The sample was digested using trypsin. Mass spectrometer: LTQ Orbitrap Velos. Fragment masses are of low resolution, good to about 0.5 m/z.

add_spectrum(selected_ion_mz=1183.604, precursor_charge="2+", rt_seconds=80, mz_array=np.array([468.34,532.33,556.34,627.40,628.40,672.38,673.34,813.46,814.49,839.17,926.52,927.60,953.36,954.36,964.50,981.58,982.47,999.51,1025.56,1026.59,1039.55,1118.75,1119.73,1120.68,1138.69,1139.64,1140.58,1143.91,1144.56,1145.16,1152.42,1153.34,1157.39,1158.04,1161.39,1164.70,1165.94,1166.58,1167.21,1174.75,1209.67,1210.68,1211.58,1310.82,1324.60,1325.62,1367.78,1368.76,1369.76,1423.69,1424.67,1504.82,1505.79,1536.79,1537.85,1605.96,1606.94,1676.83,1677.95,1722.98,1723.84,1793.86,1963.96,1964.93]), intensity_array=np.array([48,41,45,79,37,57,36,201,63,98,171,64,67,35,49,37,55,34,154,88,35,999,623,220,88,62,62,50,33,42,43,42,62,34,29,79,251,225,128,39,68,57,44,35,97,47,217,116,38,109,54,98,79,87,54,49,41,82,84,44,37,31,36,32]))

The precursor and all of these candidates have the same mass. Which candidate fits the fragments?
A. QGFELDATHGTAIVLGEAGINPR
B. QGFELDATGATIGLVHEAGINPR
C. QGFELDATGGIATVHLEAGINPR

Select A (QGFELDATHGTAIVLGEAGINPR).

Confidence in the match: 0.99
Identified fragments: 556.34 y5, 627.40 y6, 628.40 y6 M+1, 672.38 b6-H2O, 813.46 y8, 814.49 y8 M+1, 839.17 y17++, 926.52 y9, 927.60 y9 M+1, 981.58 b9-H2O, 982.47 b9-NH3, 999.51 b9, 1025.56 y10, 1026.59 y10 M+1, 1039.55 b10-NH3, 1138.69 y11, 1157.39 b11, 1174.75 precursor-H2O++, 1209.67 y12, 1310.82 y13, 1324.60 b13-NH3, 1325.62 b13-NH3 M+1, 1367.78 y14, 1368.76 y14 M+1, 1423.69 b14-NH3, 1424.67 b14-NH3 M+1, 1504.82 y15, 1505.79 y15 M+1, 1536.79 b15-NH3, 1537.85 b15-NH3 M+1, 1605.96 y16, 1606.94 y16 M+1, 1676.83 y17, 1677.95 y17 M+1, 1722.98 b17-NH3, 1723.84 b17-NH3 M+1, 1793.86 b18-NH3, 1963.96 b20-NH3, 1964.93 b20-NH3 M+1